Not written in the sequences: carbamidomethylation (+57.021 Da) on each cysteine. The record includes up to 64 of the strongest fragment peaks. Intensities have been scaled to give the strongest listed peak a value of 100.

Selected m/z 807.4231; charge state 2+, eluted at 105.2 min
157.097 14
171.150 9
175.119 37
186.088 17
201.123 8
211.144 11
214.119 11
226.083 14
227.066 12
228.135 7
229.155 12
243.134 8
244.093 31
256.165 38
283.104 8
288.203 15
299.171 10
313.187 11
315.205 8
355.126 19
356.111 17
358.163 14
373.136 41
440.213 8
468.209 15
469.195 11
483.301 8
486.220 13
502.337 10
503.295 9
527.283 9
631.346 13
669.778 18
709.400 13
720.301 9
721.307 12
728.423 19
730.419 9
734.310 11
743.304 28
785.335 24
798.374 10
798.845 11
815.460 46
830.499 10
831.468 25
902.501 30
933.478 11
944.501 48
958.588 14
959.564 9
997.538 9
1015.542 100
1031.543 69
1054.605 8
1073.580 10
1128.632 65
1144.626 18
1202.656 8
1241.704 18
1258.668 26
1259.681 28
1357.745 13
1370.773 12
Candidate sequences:
* QDELLAESPETLLR - high, 99%
Mods: none
Matched intensity: 47%
Bonds covered: 10 of 13
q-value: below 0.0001
Source protein: Heat shock protein (Hsp33-like) (hslO, Q1LPI2)
Protein positions: 230-243
Species: Cupriavidus metallidurans
Explained peaks: 175.119 [y1], 288.203 [y2], 502.337 [y4], 728.423 [y6], 815.460 [y7], 944.501 [y8], 1015.542 [y9], 1128.632 [y10], 1241.704 [y11], 1370.773 [y12], 244.093 [b2], 373.136 [b3], 486.220 [b4], 997.538 [y9-H2O], 226.083 [b2-H2O], 227.066 [b2-NH3], 355.126 [b3-H2O], 356.111 [b3-NH3], 468.209 [b4-H2O], 469.195 [b4-NH3], 243.134 [EL internal], 358.163 [DEL internal]

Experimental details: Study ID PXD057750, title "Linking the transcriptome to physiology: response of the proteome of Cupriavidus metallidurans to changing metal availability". Origin (species): Cupriavidus metallidurans CH34. Conditions of this sample: medium: Tris-buffered mineral salt medium with sodium gluconate. Proteins were proteolysed with trypsin. Fragmentation: HCD; instrument: Orbitrap Exploris 480.